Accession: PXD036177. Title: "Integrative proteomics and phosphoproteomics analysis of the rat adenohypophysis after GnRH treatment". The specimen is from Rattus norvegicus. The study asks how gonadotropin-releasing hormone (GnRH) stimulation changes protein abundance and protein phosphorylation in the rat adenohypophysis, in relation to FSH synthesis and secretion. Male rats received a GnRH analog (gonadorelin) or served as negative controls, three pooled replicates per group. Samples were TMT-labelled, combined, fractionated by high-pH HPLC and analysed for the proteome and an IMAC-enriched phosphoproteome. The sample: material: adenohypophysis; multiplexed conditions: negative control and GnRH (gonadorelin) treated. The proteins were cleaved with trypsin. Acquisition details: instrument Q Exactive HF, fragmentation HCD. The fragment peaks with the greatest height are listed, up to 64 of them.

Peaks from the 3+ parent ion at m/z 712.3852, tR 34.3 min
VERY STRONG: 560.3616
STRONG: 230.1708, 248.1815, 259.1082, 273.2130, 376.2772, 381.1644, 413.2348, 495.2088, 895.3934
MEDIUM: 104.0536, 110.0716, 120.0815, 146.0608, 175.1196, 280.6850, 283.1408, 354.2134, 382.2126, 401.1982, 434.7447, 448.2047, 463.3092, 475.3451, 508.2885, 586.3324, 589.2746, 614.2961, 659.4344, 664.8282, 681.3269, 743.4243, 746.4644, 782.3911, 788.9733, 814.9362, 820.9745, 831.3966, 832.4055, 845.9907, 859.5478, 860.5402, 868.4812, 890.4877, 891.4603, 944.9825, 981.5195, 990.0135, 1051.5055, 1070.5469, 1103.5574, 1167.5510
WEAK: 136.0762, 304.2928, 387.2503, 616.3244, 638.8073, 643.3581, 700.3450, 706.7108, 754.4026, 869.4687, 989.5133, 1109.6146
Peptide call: [+229.1629]-C[+47.9847]NPM[+15.9949]RPGAGVISVPSK[+229.1629] (prob. 65%); alternatively [+229.1629]-C[+47.9847]NP[+15.9949]MRPGAGVISVPSK[+229.1629] (prob. 20%)
The peaks do not settle the modification site.
Source protein: Similar to RIKEN cDNA 9330182L06 (Predicted), isoform CRA_a (Elapor2, A6K224)
Protein's organism: Rattus norvegicus
Fragment assignments for the leading candidate: immonium M at 104.0536, whole tag at 230.1708, y3²⁺ at 280.6850, int. PGAG at 283.1408, y1 at 376.2772, b1 at 381.1644, int. PGAGV at 382.2126, int. PM[+15.9949]R at 401.1982, b5²⁺ at 448.2047, y2 at 463.3092, b2 at 495.2088, y3 at 560.3616, b9²⁺ at 589.2746, b10²⁺ at 638.8073, y4 at 659.4344, precursor-NH3³⁺ at 706.7108, y5 at 746.4644, y14-CH4SO²⁺ at 788.9733, y14²⁺ at 820.9745, b5-CH4SO at 831.3966, y6 at 859.5478, b5 at 895.3934